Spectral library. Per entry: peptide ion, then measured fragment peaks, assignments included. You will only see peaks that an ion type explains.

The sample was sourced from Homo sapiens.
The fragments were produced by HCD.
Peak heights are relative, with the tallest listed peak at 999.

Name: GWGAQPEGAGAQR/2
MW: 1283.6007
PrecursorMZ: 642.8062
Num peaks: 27
129.066 39 int(GA)
159.091 32 Imm-W
175.119 41 y1
216.113 83 a2
244.108 113 b2
257.124 30 int(GAQ)
301.129 184 b3
344.171 68 a4
372.165 88 b4
393.198 62 y8^2
431.235 93 y4
448.223 70 y9-18^2
472.229 46 a5
482.213 26 b5-18
483.201 29 b5-17
500.225 43 b5
502.269 28 y5
559.294 210 y6
688.336 58 y7
767.379 37 y8-18
768.365 37 y8-17
785.388 999 y8
895.439 21 y9-18
896.423 73 y9-17
913.448 87 y9
984.488 34 y10
1041.504 103 y11
Posterior probability: 99%

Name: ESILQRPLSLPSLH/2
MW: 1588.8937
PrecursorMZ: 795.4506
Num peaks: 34
110.071 423 Imm-H
156.076 999 y1
167.081 47 int(PS-18)
185.091 42 int(PS)
199.070 47 b2-18
251.149 67 y2-18
269.160 152 y2
280.164 70 int(PLS-18)
298.174 34 int(PLS)
312.154 87 b3-18
330.165 55 b3
356.192 34 y3
435.234 45 y4-18
453.244 447 y4
630.872 32 y11^2
687.415 37 y12^2
727.406 130 b6
786.446 120 p-18^2
863.497 48 y8
937.540 55 b8
1006.566 57 b9-18
1019.599 76 y9
1024.570 110 b9
1109.663 233 a10
1119.651 72 b10-18
1137.657 338 b10
1147.652 44 y10
1260.742 34 y11
1303.743 61 b12-18
1321.744 96 b12
1406.830 325 a13
1416.825 41 b13-18
1417.833 49 b13-18 iso1
1434.829 341 b13
Posterior probability: 99%